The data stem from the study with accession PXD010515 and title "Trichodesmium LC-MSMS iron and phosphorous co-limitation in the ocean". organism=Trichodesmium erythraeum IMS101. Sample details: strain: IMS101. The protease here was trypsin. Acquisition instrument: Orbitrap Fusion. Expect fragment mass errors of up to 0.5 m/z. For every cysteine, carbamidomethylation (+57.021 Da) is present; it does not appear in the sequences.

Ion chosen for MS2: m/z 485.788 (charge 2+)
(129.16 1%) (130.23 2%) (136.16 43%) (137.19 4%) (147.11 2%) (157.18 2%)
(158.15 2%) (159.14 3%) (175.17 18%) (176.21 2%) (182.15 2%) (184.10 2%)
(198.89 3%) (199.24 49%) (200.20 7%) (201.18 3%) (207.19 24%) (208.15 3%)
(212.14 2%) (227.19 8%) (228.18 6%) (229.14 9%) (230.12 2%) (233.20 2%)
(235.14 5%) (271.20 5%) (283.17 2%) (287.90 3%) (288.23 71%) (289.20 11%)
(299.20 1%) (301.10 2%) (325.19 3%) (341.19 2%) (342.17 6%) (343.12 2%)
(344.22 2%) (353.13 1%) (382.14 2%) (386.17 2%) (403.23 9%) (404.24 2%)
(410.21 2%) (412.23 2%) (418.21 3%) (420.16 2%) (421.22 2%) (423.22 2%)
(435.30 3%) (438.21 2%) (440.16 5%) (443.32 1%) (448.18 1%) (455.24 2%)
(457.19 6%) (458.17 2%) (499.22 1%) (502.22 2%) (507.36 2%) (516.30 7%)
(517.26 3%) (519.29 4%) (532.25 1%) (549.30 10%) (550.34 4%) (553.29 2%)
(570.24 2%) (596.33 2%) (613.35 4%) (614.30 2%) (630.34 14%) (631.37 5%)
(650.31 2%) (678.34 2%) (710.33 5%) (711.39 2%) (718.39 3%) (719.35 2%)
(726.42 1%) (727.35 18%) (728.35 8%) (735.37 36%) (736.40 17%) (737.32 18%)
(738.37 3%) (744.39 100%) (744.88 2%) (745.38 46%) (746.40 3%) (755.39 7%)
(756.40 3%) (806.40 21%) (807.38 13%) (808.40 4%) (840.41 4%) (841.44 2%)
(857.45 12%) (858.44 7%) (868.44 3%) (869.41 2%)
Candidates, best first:
- LINNLDIR, probability 99%
Molecular formula: C42H75N13O13
Species: Trichodesmium erythraeum
Residues whose order the peaks leave open: none
Ions assigned:
y6: 744.39
y2: 288.23
a2: 199.24
y1: 175.17
y6-NH3: 727.35
y5: 630.34
y7: 857.45
y3: 403.23
y6-NH3 iso1: 728.35
b2: 227.19
y7 iso1: 858.44
y4: 516.30
y5 iso1: 631.37
y2-NH3: 271.20
y5-NH3: 613.35
y7-NH3: 840.41
y4 iso1: 517.26
y1-NH3: 158.15
y3 iso1: 404.24
y5-NH3 iso1: 614.30
y7-NH3 iso1: 841.44